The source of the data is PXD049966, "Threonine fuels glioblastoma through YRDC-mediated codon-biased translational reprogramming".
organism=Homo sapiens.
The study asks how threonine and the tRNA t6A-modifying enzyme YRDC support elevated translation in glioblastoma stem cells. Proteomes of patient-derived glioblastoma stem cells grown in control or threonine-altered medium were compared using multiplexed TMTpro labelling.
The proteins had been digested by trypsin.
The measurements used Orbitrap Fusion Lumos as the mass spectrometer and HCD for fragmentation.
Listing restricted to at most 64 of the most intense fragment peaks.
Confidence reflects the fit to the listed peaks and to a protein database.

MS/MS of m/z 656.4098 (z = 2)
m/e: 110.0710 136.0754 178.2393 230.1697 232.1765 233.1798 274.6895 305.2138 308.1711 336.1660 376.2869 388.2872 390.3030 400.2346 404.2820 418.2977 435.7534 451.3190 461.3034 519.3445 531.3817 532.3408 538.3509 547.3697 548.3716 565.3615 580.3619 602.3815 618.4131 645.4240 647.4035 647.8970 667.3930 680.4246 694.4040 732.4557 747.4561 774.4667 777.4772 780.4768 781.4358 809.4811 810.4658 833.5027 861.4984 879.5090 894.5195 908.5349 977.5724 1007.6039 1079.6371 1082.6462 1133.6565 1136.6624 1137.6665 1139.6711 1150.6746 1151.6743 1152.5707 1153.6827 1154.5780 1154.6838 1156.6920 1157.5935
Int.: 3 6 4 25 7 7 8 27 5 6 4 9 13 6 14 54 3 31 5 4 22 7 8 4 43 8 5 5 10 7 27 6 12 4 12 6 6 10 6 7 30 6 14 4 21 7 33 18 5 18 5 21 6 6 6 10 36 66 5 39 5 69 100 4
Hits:
  [TMTpro]-VGALESK[TMTpro], 99%
Modified residues: a TMTpro tag on the N-terminus and a TMTpro tag on K7; Formula: C46[13C]14H104N10[15N]4O17; Share of listed intensity explained: 21%; Cleavages seen: 6 of 6; Measured neutral mass: 1310.805 Da; Stretches of unproven order: none
Assigned peaks: 305.2138 -> whole tag, 376.2869 -> a_1, 404.2820 -> b_1, 451.3190 -> y_1, 461.3034 -> b_2, 532.3408 -> b_3, 538.3509 -> y_2, 645.4240 -> b_4, 647.4035 -> p-H2O²⁺, 647.8970 -> p-NH3²⁺, 667.3930 -> y_3, 774.4667 -> b_5, 780.4768 -> y_4, 833.5027 -> y_5-H2O, 861.4984 -> b_6, 908.5349 -> y_6